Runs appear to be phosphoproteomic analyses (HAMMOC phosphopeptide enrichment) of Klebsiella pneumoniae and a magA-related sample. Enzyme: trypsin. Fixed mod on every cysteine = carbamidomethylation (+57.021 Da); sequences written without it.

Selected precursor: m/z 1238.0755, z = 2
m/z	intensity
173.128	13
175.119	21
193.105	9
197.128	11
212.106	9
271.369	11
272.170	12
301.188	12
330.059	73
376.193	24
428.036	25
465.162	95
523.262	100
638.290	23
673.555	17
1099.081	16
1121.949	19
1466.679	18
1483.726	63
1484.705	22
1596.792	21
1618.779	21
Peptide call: ETAANNYDLGAFELQSLDFSNR (90%)
PTMs: none
Chemical formula: C107H159N29O39
Monoisotopic mass: 2474.1350 Da
Error: +0.6 ppm
Backbone bonds with an ion: 6 of 21
Observed mass: 2474.136 Da
Order taken from the database: E1-D8, G10-L17, S20-N21
Fragment ions: 175.119 y1, 376.193 y3, 523.262 y4, 638.290 y5, 1466.679 y13-NH3, 1483.726 y13, 1596.792 y14